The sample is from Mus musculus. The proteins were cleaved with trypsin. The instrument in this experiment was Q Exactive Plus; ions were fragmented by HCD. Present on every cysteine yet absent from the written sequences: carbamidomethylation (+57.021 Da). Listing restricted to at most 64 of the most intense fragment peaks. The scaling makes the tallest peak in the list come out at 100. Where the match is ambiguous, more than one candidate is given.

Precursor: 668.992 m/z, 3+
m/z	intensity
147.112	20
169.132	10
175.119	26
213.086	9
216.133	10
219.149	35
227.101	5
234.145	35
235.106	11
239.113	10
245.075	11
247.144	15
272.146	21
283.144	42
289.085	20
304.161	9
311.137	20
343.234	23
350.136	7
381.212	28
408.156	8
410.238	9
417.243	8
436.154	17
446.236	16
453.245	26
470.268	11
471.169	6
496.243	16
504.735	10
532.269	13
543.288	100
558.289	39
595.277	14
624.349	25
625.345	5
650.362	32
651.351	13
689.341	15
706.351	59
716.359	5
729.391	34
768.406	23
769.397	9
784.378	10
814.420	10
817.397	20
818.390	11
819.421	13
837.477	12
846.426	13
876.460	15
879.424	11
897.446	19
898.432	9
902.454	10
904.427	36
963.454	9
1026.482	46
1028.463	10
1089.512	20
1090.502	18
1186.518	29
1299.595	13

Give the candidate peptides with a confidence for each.
KGESGVPEEDTGLYPSSPR
Confidence in the match: confident, 99%

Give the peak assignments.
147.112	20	unknown
169.132	10	unknown
175.119	26	y1
213.086	9	unknown
216.133	10	unknown
219.149	35	unknown
227.101	5	unknown
234.145	35	unknown
235.106	11	unknown
239.113	10	unknown
245.075	11	unknown
247.144	15	unknown
272.146	21	y5 2+
283.144	42	unknown
289.085	20	unknown
304.161	9	unknown
311.137	20	unknown
343.234	23	unknown
350.136	7	unknown
381.212	28	unknown
408.156	8	unknown
410.238	9	unknown
417.243	8	unknown
436.154	17	unknown
446.236	16	y4
453.245	26	unknown
470.268	11	unknown
471.169	6	internal PEED
496.243	16	unknown
504.735	10	unknown
532.269	13	unknown
543.288	100	y5
558.289	39	b6
595.277	14	unknown
624.349	25	unknown
625.345	5	unknown
650.362	32	unknown
651.351	13	unknown
689.341	15	unknown
706.351	59	y6
716.359	5	unknown
729.391	34	unknown
768.406	23	unknown
769.397	9	unknown
784.378	10	b8
814.420	10	unknown
817.397	20	unknown
818.390	11	unknown
819.421	13	y7
837.477	12	unknown
846.426	13	unknown
876.460	15	y8
879.424	11	unknown
897.446	19	unknown
898.432	9	unknown
902.454	10	unknown
904.427	36	unknown
963.454	9	unknown
1026.482	46	unknown
1028.463	10	b10
1089.512	20	unknown
1090.502	18	unknown
1186.518	29	b12
1299.595	13	b13
Another precursor seems to contribute: FYEEVHDLER, charge 2, m/z 668.81; its peaks: 304.161 is y2; 311.137 is b2; 417.243 is y3; 532.269 is y4; 897.446 is y7; 1026.482 is y8